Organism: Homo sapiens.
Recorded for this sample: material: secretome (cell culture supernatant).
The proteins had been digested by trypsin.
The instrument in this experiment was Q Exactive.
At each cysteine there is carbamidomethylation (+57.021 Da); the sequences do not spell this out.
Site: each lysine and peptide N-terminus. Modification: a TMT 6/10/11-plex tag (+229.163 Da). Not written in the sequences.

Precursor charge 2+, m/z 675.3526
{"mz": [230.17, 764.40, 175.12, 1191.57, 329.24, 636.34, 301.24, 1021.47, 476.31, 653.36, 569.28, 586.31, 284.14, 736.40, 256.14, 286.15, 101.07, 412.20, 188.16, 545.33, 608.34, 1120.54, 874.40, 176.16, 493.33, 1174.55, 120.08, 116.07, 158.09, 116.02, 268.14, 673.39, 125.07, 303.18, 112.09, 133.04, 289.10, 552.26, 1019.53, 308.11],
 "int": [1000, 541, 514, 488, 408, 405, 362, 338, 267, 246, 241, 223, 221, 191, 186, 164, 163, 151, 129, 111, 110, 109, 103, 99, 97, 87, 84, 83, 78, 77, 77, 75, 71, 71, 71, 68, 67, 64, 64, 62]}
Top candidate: VFCQPWQR
Chance of being right: 99%
Not ruled out: none found
Calculated mass: 1348.6913 Da
Share of listed intensity explained: 76%
Backbone bonds with an ion: 6 of 7
Protein match: Complement factor I (CFI, P05156)
Location: 46-53
Order taken from the database: P5-W6
Annotation: imm Q 101.07, imm R-NH3 112.09, imm F 120.08, imm C(cam) 133.04, y1-NH3 158.09, y1 175.12, tag ion 230.17, internal-PW-CO 256.14, internal-PW 284.14, y2-NH3 286.15, internal-CQ 289.10, a1 301.24, y2 303.18, internal-FC 308.11, b1 329.24, internal-QPW 412.20, b2 476.31, y4-NH3 569.28, y4 586.31, a3 608.34, b3 636.34, a4 736.40, b4 764.40, y6 874.40, y7 1021.47